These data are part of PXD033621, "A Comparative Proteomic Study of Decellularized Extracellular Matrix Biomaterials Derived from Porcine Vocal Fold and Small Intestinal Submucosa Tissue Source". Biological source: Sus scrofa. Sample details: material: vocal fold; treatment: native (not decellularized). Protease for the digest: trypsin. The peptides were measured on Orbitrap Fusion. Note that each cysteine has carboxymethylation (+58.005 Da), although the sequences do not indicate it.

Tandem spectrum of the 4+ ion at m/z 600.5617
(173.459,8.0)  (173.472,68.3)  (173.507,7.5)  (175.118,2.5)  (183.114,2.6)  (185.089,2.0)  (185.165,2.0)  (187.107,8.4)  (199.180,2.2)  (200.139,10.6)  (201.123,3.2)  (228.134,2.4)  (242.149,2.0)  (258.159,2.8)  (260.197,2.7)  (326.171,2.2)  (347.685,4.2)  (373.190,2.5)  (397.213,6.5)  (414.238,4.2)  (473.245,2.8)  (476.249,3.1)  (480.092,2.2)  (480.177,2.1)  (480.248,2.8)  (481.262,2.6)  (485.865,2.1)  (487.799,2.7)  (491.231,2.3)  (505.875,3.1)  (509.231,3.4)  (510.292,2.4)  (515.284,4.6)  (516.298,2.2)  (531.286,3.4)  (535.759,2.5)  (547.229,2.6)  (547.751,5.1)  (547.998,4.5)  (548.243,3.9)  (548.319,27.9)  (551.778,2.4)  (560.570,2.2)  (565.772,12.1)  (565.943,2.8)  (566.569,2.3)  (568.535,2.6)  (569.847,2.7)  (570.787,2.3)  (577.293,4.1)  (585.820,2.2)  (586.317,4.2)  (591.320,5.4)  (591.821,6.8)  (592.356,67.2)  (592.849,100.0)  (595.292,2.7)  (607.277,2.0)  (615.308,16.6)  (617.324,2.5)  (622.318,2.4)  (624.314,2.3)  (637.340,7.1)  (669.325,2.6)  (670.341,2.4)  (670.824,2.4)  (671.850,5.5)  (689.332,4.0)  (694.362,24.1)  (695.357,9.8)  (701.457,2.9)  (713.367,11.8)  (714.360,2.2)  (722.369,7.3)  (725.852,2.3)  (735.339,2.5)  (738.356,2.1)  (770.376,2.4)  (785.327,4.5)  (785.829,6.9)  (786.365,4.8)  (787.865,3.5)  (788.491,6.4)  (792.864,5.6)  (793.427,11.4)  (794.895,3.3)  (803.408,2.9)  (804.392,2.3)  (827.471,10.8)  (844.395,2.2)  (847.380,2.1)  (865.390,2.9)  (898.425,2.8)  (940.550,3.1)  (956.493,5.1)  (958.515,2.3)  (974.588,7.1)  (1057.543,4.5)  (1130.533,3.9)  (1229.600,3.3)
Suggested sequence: VWSHHPSADLVLTYVGPQHAGK
Estimated confidence: high
Not ruled out: nothing close
Molecular formula: C110H163N31O30 | Theoretical neutral mass: 2398.2182 Da | Bonds covered: 9 of 21 | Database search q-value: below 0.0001 | Order not shown by the fragments: V1-S3, H4-D9, P17-K22
Fragment ions:
| m/z | ion |
|---|---|
| 637.340 | y6 |
| 694.362 | y7 |
| 347.685 | y7^2+ |
| 793.427 | y8 |
| 397.213 | y8^2+ |
| 956.493 | y9 |
| 1057.543 | y10 |
| 585.820 | y11^2+ |
| 373.190 | b3 |
| 509.231 | b9^2+ |
| 1130.533 | b10 |
| 565.772 | b10^2+ |
| 1229.600 | b11 |
| 615.308 | b11^2+ |
| 671.850 | b12^2+ |
| 722.369 | b13^2+ |
| 187.107 | y2-NH3 |
| 577.293 | y11-NH3^2+ |
| 713.367 | b13-H2O^2+ |
| 794.895 | b14-H2O^2+ |
| 258.159 | a2 |